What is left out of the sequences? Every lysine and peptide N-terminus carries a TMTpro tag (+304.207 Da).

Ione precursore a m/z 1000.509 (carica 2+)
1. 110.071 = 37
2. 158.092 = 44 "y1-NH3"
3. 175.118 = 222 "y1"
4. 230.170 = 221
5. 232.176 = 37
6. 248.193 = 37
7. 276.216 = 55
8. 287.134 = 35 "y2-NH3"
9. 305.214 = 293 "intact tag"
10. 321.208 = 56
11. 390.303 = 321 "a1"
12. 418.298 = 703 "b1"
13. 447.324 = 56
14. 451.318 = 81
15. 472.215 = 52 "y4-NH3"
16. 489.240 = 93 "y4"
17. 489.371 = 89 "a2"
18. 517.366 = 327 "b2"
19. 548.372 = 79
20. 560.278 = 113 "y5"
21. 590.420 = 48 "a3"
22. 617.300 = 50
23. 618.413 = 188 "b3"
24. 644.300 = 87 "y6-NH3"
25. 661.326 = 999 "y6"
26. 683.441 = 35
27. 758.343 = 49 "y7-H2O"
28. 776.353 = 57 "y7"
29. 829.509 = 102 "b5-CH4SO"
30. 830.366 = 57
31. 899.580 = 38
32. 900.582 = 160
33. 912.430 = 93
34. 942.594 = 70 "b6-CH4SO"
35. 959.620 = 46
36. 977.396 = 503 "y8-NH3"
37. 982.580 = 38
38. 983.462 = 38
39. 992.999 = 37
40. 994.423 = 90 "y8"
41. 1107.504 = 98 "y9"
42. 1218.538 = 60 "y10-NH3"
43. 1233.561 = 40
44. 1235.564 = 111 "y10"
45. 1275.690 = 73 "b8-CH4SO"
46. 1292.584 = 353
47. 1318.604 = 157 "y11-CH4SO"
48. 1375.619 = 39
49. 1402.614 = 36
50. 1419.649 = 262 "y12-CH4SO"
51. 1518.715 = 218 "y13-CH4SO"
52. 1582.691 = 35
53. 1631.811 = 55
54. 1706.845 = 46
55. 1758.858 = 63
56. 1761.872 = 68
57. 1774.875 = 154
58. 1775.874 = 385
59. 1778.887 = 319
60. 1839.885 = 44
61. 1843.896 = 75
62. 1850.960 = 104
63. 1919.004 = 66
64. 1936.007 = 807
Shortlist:
1. LVTM(ox)QIW(diox)DTAGQER - highly likely
Modified residues: oxidation on M4 and dioxidation on W7
Elemental formula: C79[13C]7H139N21[15N]2O29S
Theoretical neutral mass: 1999.0005 Da
Bonds covered: 11 of 13
From protein: Ras-related protein Rab-7a (Rab7a, P51150)
Observed mass: 1999.003 Da
Order taken from the database: G11-E13

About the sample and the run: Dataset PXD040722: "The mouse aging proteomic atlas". Sample source (organism): Mus musculus. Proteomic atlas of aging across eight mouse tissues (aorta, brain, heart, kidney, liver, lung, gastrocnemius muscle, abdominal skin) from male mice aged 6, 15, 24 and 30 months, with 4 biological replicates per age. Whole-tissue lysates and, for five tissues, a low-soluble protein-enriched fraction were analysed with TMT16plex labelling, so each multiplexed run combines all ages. The sample: strain: C57BL/6J; genotype: wild type; mixed in run: ages 6, 15, 24 and 30 months. The peptides come from proteins digested with trypsin. Instrument | Orbitrap Fusion Lumos.